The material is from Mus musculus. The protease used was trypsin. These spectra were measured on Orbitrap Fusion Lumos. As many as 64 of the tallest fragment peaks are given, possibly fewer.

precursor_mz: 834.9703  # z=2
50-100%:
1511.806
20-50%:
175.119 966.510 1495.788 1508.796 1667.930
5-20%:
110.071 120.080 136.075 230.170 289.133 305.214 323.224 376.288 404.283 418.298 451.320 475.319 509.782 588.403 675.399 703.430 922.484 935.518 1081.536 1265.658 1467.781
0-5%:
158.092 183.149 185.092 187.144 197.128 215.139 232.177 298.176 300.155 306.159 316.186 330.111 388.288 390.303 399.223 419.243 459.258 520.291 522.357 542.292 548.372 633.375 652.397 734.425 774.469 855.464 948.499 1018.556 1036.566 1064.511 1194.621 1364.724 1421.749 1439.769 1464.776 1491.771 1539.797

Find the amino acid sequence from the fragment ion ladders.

The precursor's neutral mass is 1667.926 Da, given m/z 834.9703 and charge 2+.

The y series goes from the C-terminus, and its starting value is water plus a proton (19.018):
y1 175.119: +156.101 = R
y2 306.159: +131.040 = M
y3 419.243: +113.084 = L/I
y4 520.291: +101.048 = T
y5 633.375: +113.084 = L/I
y6 734.425: +101.050 = T
y8 966.510: +232.085 = a gap that fits M + T (order open)
y9 1081.536: +115.026 = D
y10 1194.621: +113.085 = L/I
y11 1265.658: +71.037 = A
Going from the last y ion to the whole peptide (MH+): 403.28 = V with the terminal +304.21

b-ion ladder, read starting at the N-terminus, from a single proton (1.007):
b1 404.283: +403.276 = V with the terminal +304.21
b2 475.319: +71.036 = A
b3 588.403: +113.084 = L/I
b4 703.430: +115.027 = D
b6 935.518: +232.088 = a gap that fits M + T (order open)
b7 1036.566: +101.048 = T

From these steps alone: [+304.2071]-VALD<gap 232.088>TLTLMR. L is written for L/I.

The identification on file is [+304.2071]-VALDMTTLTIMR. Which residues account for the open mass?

232.088 = MT (calculated 232.088)
Calculated mass 1667.927 Da; observed 1667.926 Da.

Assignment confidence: 99%
Peak annotations: y1-NH3 158.092, y1 175.119, y2-NH3 289.133, internal TTL-H2O 298.176, internal ALD 300.155, whole tag 305.214, y2 306.159, internal TTL 316.186, a1 376.288, b1 404.283, y3 419.243, b2 475.319, y4 520.291, b3 588.403, y5 633.375, b4 703.430, y6 734.425, b6 935.518, y8-H2O 948.499, y8 966.510, b7-H2O 1018.556, b7 1036.566, y9-NH3 1064.511, y9 1081.536, y10 1194.621, y11 1265.658